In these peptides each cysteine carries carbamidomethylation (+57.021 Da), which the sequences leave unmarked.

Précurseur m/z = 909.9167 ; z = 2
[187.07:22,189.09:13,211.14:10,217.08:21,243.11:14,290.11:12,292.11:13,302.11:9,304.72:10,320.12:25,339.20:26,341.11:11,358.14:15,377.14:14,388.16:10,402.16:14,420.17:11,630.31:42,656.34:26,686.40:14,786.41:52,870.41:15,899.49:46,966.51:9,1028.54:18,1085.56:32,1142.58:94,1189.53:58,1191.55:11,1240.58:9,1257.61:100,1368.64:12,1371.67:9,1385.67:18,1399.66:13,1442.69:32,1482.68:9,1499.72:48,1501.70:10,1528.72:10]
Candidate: DGFGGQDGGELRPLQSEG
Probability correct: 99%
Elemental formula: C75H115N23O30
Calculated mass: 1817.8180 Da
Share of listed intensity explained: 85%
Bond coverage: 12 of 17
Observed mass: 1817.819 Da
Specificity: one end was not made by the enzyme
Stretches of unproven order: D1-F3, P13-L14, S16-G18
Labelled peaks:
[187.07:22 y2-H2O,189.09:13 internal SE-CO,211.14:10 internal PL,217.08:21 internal SE,243.11:14 internal GGQ,290.11:12 unknown,292.11:13 y3,302.11:9 b3-H2O,304.72:10 unknown,320.12:25 b3,339.20:26 internal PLQ,341.11:11 unknown,358.14:15 internal GGQD,377.14:14 b4,388.16:10 unknown,402.16:14 y4-H2O,420.17:11 y4,630.31:42 y6,656.34:26 unknown,686.40:14 unknown,786.41:52 y7,870.41:15 unknown,899.49:46 y8,966.51:9 unknown,1028.54:18 y9,1085.56:32 y10,1142.58:94 y11,1189.53:58 b12,1191.55:11 unknown,1240.58:9 y12-NH3,1257.61:100 y12,1368.64:12 y13-NH3,1371.67:9 a14,1385.67:18 y13,1399.66:13 b14,1442.69:32 y14,1482.68:9 y15-NH3,1499.72:48 y15,1501.70:10 unknown,1528.72:10 unknown]

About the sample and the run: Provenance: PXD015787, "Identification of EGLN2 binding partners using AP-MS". The sample material stems from Homo sapiens. The study seeks substrates of the prolyl hydroxylase EglN2 in triple negative breast cancer by trapping enzyme-substrate complexes with DMOG (plus hypoxia) treatment. GST-control or GST-EglN2 pull-downs from HIF-1α-depleted breast cancer cells, under normoxia or hypoxia + DMOG, were analysed by LC-MS/MS to find binding partners. Sample details: material: cell lysate GST pull-down; extract: GST affinity purification, tryptic peptides. The digest was prepared with trypsin. These are HCD spectra acquired on Q Exactive.